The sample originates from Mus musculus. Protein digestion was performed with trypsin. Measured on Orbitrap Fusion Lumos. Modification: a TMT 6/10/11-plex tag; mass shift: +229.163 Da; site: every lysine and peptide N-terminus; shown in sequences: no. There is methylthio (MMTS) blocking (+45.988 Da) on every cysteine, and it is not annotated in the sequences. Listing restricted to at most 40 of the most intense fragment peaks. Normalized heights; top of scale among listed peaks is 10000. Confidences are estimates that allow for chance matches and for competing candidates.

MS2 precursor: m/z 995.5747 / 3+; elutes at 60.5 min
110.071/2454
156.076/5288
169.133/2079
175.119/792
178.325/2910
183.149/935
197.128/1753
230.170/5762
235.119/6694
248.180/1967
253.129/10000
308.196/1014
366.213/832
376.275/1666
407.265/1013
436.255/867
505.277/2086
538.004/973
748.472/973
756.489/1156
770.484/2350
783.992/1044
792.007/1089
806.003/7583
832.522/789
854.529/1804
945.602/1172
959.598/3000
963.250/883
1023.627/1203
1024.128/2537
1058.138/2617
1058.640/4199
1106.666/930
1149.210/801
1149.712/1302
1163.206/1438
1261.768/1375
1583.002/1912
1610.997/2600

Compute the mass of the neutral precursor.
M = (m/z − 1.00728) × 3 = 2983.702 Da.

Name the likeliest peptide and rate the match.
SKRPIPISTTAPPIQS[Phospho]PLPVIPH - secure

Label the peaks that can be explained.
253.13 y2+, 806.00 b11++, 235.12 y2-H2O+, 230.17 cleaved tag, 156.08 y1+, 1058.64 b16-H3PO4++ iso1, 959.60 b14++, 1058.14 b16-H3PO4++, 1611.00 b11+, 1024.13 b15++ iso1, 110.07 H immonium, 770.48 b10++, 169.13 internal PV-CO, 1583.00 a11+, 854.53 b12++, 197.13 internal PV, 1163.21 b18-H3PO4++, 1023.63 b15++, 308.20 internal PIP, 407.27 internal PLPV, 1106.67 b17-H3PO4++, 436.26 internal PPIQ, 366.21 y3+